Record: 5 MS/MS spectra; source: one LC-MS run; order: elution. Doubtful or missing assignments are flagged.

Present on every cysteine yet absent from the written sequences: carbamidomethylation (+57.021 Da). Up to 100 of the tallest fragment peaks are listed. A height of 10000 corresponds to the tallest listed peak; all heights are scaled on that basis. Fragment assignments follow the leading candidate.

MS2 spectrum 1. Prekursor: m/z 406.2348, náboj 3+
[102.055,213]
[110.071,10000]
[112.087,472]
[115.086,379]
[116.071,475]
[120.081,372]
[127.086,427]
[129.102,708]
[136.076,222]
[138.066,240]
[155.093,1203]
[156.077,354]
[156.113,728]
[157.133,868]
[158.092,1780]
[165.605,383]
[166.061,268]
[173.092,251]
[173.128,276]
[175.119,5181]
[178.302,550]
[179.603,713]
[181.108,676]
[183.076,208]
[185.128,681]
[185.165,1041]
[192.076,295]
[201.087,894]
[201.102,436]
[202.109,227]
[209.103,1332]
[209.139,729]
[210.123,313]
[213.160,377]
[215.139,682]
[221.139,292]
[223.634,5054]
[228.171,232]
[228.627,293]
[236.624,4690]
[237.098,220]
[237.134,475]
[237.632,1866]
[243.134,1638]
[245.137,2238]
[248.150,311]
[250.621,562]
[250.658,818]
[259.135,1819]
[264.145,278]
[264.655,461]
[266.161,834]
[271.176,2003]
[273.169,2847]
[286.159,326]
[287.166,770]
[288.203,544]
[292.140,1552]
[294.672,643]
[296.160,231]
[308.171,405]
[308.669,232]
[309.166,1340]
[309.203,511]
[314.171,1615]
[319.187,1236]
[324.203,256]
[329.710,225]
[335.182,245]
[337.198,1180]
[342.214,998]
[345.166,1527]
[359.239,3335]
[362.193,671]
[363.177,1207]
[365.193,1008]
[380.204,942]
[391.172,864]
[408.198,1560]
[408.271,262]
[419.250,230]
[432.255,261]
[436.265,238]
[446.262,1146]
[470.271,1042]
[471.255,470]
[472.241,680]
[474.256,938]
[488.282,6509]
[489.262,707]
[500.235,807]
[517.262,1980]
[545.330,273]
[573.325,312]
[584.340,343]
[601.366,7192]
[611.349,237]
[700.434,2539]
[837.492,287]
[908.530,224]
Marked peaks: 175.119 is y1 +R; 288.203 is y2 +L; 359.239 is y3 +A; 488.282 is y4 +E; 601.366 is y5 +I; 700.434 is y6 +V; 837.492 is y7 +H; 419.250 is y7++; 908.530 is y8 +A; 309.166 is b2 +HK(+43.01); 380.204 is b3 +A; 517.262 is b4 +H; 259.135 is b4++; 308.669 is b5++ +V; 158.092 is y1-NH3; 271.176 is y2-NH3; 342.214 is y3-NH3; 470.271 is y4-H2O; 471.255 is y4-NH3; 584.340 is y5-NH3; 292.140 is b2-NH3; 362.193 is b3-H2O; 363.177 is b3-NH3; 500.235 is b4-NH3; 250.621 is b4-NH3++; 157.133 is internal AL-CO; 173.092 is internal EA-CO; 181.108 is internal AH-CO; 183.076 is internal EA-H2O; 185.128 is internal AL; 185.165 is internal VI-CO; 201.087 is internal EA; 209.103 is internal AH; 209.139 is internal HV-CO; 213.160 is internal VI; 215.139 is internal IE-CO; 237.134 is internal HV; 243.134 is internal IE; 296.160 is internal IEA-H2O; 308.171 is internal AHV; 314.171 is internal IEA; 102.055 is imm. E; 110.071 is imm. H; 112.087 is imm. R-NH3
Peptide call: HK(+43.01)AHVIEALR (0.85)
Elemental formula: C53H89N19O14 | Bond coverage: 8 of 9 | Residues whose order the peaks leave open: H1-K2

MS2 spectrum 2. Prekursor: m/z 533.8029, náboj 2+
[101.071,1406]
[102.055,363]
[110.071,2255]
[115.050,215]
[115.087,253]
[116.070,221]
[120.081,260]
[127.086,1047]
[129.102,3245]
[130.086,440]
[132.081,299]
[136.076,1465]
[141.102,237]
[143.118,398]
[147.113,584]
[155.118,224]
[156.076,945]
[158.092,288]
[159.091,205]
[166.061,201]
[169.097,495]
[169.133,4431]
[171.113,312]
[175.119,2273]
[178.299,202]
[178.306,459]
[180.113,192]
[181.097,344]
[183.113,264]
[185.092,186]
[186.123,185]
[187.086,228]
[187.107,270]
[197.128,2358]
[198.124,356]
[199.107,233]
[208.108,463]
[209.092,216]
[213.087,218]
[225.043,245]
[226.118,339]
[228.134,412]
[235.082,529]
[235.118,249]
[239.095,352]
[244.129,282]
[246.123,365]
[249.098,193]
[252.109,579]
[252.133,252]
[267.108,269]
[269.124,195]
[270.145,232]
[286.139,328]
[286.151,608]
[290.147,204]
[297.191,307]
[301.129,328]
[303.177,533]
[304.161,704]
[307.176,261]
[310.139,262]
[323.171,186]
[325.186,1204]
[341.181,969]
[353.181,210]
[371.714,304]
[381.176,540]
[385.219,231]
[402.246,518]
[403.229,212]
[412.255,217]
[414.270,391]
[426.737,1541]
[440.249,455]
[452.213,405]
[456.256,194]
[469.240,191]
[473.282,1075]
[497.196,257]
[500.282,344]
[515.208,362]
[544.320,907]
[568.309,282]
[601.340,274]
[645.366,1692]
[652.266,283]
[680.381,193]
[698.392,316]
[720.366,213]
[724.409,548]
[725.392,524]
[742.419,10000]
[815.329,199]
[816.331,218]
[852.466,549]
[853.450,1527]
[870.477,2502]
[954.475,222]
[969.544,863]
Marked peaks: 175.119 is y1 +R; 303.177 is y2 +Q; 402.246 is y3 +V; 473.282 is y4 +A; 544.320 is y5 +A; 645.366 is y6 +T; 742.419 is y7 +P; 371.714 is y7++; 870.477 is y8 +Q; 969.544 is y9 +V; 197.128 is b2 +PV; 325.186 is b3 +Q; 158.092 is y1-NH3; 286.151 is y2-NH3; 385.219 is y3-NH3; 456.256 is y4-NH3; 724.409 is y7-H2O; 725.392 is y7-NH3; 852.466 is y8-H2O; 853.450 is y8-NH3; 426.737 is y8-H2O++; 307.176 is b3-H2O; 169.133 is a2; 297.191 is a3; 143.118 is internal AV-CO; 171.113 is internal AV; 181.097 is internal PT-H2O; 198.124 is internal QP-CO; 199.107 is internal PT; 226.118 is internal QP; 228.134 is internal VQ; 244.129 is internal TAA; 252.133 is internal PTA-H2O; 270.145 is internal PTA; 341.181 is internal PTAA; 440.249 is internal PTAAV; 568.309 is internal PTAAVQ; 101.071 is imm. Q
Peptide call: PVQPTAAVQR (0.99)
Elemental formula: C46H79N15O14 | Bond coverage: 9 of 9 | Residues whose order the peaks leave open: none

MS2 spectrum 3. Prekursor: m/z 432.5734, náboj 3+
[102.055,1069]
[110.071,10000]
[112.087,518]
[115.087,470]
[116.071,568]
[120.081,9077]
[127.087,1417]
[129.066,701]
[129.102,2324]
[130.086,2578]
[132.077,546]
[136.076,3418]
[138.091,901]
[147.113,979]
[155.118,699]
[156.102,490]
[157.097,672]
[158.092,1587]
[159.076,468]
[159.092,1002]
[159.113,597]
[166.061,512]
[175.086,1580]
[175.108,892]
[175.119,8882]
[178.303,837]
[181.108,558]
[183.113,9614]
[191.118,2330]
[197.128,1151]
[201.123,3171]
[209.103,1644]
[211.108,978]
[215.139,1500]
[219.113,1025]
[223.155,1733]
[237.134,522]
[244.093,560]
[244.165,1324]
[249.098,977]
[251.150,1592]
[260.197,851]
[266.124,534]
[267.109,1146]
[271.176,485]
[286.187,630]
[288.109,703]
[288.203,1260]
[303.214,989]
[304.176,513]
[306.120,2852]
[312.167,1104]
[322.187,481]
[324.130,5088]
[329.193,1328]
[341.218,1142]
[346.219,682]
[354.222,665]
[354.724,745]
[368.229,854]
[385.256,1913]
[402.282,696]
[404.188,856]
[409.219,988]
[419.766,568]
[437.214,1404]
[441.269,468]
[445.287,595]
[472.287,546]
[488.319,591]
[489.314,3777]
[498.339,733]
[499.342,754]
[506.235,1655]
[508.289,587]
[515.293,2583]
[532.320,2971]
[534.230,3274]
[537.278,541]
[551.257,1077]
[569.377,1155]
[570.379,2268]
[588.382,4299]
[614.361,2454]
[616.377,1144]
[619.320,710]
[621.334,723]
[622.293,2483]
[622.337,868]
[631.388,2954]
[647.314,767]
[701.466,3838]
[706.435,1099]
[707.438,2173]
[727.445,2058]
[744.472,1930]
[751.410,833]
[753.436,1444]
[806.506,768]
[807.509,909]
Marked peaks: 175.119 is y1 +R; 346.219 is y2 +K(+43.01); 445.287 is y3 +V; 532.320 is y4 +S; 631.388 is y5 +V; 744.472 is y6 +L; 441.269 is y7++ +H; 158.092 is y1-NH3; 329.193 is y2-NH3; 515.293 is y4-NH3; 614.361 is y5-NH3; 727.445 is y6-NH3; 211.108 is b2-H2O; 534.230 is b5-H2O; 647.314 is b6-H2O; 102.055 is a1; 201.123 is a2; 306.120 is internal GEH-H2O; 324.130 is internal GEH; 437.214 is internal GEHL; 110.071 is imm. H; 112.087 is imm. R-NH3
Peptide call: EVGEHLVSVK(+43.01)R (0.85)
Elemental formula: C55H94N18O18 | Bond coverage: 7 of 10 | Residues whose order the peaks leave open: E1-E4

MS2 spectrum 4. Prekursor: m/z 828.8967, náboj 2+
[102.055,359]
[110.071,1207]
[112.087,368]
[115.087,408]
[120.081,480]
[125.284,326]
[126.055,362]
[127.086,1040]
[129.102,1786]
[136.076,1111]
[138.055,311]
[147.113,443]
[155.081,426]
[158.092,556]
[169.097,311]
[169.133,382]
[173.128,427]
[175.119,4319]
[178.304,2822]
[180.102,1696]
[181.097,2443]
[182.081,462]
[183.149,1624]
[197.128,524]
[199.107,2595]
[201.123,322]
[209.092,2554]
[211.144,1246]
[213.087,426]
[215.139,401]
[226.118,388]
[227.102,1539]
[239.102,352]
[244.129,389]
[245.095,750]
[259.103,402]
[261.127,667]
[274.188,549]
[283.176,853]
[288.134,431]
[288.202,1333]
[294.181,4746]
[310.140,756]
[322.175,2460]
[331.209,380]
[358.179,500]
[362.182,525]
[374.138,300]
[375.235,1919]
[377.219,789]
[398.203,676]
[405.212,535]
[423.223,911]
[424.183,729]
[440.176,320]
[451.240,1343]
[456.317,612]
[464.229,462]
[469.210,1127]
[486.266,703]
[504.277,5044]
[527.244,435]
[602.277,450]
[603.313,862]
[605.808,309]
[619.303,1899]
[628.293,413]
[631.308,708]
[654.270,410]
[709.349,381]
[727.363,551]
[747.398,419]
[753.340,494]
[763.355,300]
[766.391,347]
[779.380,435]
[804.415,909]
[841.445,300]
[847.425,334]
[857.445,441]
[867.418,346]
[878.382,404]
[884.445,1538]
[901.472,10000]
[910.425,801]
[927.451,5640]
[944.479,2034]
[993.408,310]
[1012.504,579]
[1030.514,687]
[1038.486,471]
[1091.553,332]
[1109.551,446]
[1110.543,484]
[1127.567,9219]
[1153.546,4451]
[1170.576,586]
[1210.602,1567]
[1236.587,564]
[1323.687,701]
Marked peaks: nothing assigned
Peptide call: unassigned

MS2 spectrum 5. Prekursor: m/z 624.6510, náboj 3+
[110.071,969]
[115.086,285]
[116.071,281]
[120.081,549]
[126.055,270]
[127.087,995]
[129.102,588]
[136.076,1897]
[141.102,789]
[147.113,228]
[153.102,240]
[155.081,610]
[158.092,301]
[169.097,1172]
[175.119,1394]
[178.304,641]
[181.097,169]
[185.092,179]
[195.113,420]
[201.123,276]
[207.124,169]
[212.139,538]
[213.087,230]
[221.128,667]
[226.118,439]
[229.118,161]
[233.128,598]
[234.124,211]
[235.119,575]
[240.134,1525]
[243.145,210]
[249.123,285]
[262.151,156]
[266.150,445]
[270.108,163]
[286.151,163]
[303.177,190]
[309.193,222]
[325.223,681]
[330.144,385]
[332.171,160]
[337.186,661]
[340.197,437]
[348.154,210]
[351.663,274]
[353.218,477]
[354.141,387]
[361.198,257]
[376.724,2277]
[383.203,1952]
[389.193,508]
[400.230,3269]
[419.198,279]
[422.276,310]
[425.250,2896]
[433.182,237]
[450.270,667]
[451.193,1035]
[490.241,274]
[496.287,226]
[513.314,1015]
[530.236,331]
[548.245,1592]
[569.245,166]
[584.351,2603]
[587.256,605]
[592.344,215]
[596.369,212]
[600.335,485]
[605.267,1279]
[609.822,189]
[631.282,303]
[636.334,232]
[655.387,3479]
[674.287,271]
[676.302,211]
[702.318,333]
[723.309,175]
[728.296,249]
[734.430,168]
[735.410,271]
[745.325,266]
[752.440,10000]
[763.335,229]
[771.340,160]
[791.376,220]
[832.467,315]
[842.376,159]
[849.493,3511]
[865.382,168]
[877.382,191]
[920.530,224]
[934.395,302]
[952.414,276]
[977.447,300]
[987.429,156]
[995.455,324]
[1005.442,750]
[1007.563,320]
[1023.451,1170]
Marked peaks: 175.119 is y1 +R; 303.177 is y3 +GA; 400.230 is y4 +P; 513.314 is y5 +L; 584.351 is y6 +A; 655.387 is y7 +A; 752.440 is y8 +P; 376.724 is y8++; 849.493 is y9 +P; 425.250 is y9++; 920.530 is y10 +A; 1007.563 is y11 +S; 155.081 is b2 +GP; 389.193 is b4 +PH; 490.241 is b5 +T; 605.267 is b6 +D; 702.318 is b7 +P; 351.663 is b7++; 865.382 is b8 +Y; 952.414 is b9 +S; 1023.451 is b10 +A; 158.092 is y1-NH3; 286.151 is y3-NH3; 383.203 is y4-NH3; 496.287 is y5-NH3; 735.410 is y8-NH3; 832.467 is y9-NH3; 234.124 is b3-H2O; 587.256 is b6-H2O; 1005.442 is b10-H2O; 127.087 is a2; 361.198 is a4; 995.455 is a10; 141.102 is internal AP-CO; 169.097 is internal AP; 185.092 is internal DP-CO; 195.113 is internal PP; 207.124 is internal PH-CO; 213.087 is internal DP; 226.118 is internal PGA; 235.119 is internal PH; 240.134 is internal PAA; 266.150 is internal APP; 330.144 is internal PYS-H2O; 332.171 is internal PPH; 337.186 is internal APPA; 348.154 is internal PYS; 353.218 is internal PAAL; 354.141 is internal HTD; 450.270 is internal PPAAL; 451.193 is internal PHTD; 548.245 is internal PPHTD; 110.071 is imm. H; 136.076 is imm. Y
Peptide call: GPPHTDPYSAPPAALPGAR (0.75)

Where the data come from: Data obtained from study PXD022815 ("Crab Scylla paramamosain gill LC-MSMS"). Species: Scylla paramamosain. Gill proteins extracted with 8 M urea and sonication, cleaned up, separated by SDS-PAGE in five fractions, in-gel trypsin digestion, fractions pooled; C18 nanoLC with 194 min gradient on Orbitrap Fusion Lumos, DDA HCD; MaxQuant LFQ. The digest was prepared with trypsin. Spectra were acquired by HCD fragmentation; the instrument was Orbitrap Fusion Lumos.